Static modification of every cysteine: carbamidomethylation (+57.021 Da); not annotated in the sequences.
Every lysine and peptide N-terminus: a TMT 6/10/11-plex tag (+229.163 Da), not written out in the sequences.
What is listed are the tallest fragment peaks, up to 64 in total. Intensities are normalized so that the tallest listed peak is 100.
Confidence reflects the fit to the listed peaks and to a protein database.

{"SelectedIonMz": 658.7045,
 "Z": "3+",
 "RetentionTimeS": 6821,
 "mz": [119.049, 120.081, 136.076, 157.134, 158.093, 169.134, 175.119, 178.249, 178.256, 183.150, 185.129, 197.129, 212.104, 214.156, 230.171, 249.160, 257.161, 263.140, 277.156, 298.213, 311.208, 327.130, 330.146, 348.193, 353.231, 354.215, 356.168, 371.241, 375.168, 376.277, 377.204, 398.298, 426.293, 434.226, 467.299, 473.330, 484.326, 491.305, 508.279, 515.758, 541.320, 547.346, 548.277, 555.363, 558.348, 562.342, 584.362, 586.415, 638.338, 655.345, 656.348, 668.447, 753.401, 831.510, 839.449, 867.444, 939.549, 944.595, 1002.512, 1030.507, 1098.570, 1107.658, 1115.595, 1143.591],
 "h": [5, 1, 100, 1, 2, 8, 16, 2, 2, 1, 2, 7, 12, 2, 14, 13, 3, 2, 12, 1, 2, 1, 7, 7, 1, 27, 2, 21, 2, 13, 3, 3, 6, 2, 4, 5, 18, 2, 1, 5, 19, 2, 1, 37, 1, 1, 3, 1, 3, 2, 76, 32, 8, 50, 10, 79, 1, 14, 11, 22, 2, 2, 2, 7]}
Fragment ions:
- 175.119: y1
- 371.241: y3
- 484.326: y4
- 555.363: y5
- 668.447: y6
- 831.510: y7
- 944.595: y8
- 1107.658: y9
- 426.293: b2
- 541.320: b3
- 656.348: b4
- 753.401: b5
- 867.444: b6
- 1030.507: b7
- 1143.591: b8
- 158.093: y1-NH3
- 257.161: y2-NH3
- 353.231: y3-H2O
- 354.215: y3-NH3
- 467.299: y4-NH3
- 638.338: b4-H2O
- 398.298: a2
- 839.449: a6
- 1002.512: a7
- 1115.595: a8
- 157.134: internal LA-CO
- 169.134: internal PV-CO
- 185.129: internal LA
- 197.129: internal PV
- 212.104: internal PN
- 249.160: internal YL-CO
- 277.156: internal YL
- 298.213: internal LAL
- 327.130: internal DPN
- 348.193: internal YLA
- 375.168: internal PNY
- 136.076: Y immonium
- 230.171: cleaved tag
Proposed sequence: PVDDPNYLYLALPVR
Reliability: 0.99
PTMs: only the fixed ones
Calculated mass: 1973.0825 Da
Share of listed intensity explained: 90%
Protein: Beta sliding clamp (Dhaf_0002, B8FXW7)
Position in protein: 351-365
Precursor neutral mass: 1973.092 Da
Order not fixed by the main ion series: P1-V2, P13-V14

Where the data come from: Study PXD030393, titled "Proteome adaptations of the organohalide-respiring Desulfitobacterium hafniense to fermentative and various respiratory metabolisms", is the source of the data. Sample source (organism): Desulfitobacterium hafniense DCB-2. Sample details: strain: DCB-2; material: cells; extract: OFF-Gel peptide fraction; fraction: 01. Protein digestion was performed with trypsin. The instrument in this experiment was Orbitrap Fusion Lumos; ions were fragmented by HCD.